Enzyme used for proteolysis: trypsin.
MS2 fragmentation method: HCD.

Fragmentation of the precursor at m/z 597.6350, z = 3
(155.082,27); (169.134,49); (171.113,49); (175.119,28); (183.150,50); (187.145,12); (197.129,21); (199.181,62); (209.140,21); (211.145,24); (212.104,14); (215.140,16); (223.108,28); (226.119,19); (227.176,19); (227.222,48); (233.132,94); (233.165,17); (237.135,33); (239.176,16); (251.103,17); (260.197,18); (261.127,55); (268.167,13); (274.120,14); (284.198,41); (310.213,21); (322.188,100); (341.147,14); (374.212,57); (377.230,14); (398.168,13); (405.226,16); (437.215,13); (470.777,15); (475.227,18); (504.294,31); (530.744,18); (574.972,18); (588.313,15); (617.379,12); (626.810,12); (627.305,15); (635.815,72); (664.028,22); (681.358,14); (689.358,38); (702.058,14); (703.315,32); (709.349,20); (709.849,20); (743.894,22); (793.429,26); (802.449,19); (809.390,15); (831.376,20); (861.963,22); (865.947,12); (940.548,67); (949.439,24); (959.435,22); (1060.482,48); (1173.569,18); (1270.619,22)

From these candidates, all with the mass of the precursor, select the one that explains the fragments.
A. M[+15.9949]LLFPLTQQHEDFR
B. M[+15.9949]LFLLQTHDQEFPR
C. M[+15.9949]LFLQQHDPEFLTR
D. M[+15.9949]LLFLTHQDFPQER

The answer is A.

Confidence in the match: 0.99
Annotation: y1 at 175.119, b2-CH4SO at 197.129, a2 at 233.132, b2 at 261.127, b3-CH4SO at 310.213, y2 at 322.188, b3 at 374.212, y3 at 437.215, y8^2+ at 530.744, y10-H2O^2+ at 626.810, y10-NH3^2+ at 627.305, y10^2+ at 635.815, y5 at 703.315, y11^2+ at 709.349, y11^2+ M+1 at 709.849, y6 at 831.376, y7 at 959.435, y8 at 1060.482, y9 at 1173.569, y10 at 1270.619